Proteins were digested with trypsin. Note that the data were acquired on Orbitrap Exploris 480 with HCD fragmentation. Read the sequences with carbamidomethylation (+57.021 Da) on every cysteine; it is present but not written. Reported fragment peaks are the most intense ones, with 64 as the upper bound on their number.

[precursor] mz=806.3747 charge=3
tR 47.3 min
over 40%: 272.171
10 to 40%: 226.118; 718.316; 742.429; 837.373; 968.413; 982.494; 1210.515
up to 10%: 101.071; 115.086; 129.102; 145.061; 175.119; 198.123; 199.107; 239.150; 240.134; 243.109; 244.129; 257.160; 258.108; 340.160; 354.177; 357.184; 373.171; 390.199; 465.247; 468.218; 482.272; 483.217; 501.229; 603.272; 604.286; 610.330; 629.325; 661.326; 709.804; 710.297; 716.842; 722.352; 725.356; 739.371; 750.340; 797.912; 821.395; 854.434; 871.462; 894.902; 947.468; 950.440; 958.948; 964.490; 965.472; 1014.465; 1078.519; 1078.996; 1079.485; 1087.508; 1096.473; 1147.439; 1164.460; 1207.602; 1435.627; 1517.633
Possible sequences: {"SGVEQKPQQPQNQMSFSEDPR": "99%"}
PTMs: none
Formula: C100H157N31O37S
Theoretical neutral mass: 2416.1077 Da
Error: -2.3 ppm
Neutral mass: 2416.102 Da
Residues whose order the peaks leave open: S1-G2, P7-Q8, P10-Q11, S17-D19
Explained peaks: {"y(2)": 272.171, "b(9)": 982.494, "y(7)": 837.373, "y(8)": 968.413, "y(12)(2+)": 718.316, "b(3)-18": 226.118, "y(10)": 1210.515, "b(3)": 244.129, "y(6)": 750.340, "b(5)": 501.229, "y(12)": 1435.627, "b(4)": 373.171, "y(9)": 1096.473, "internal-PQQ": 354.177, "y(5)": 603.272, "b(8)": 854.434, "b(13)(2+)": 725.356, "b(9)-17": 965.472, "y(15)(2+)": 894.902, "internal-QPQN": 468.218, "b(6)": 629.325, "y(1)": 175.119, "internal-QKPQ": 482.272, "internal-PQN": 340.160, "immonium Q": 101.071, "y(16)(2+)": 958.948, "y(18)(2+)": 1087.508, "internal-EQ": 258.108, "y(12)-17(2+)": 709.804, "b(11)": 1207.602, "internal-QN": 243.109, "internal-QK": 257.160, "b(5)-18": 483.217, "y(16)-17(2+)": 950.440, "b(9)-18": 964.490, "b(13)-17(2+)": 716.842, "y(17)-17(2+)": 1014.465, "b(2)": 145.061, "b(12)(2+)": 661.326}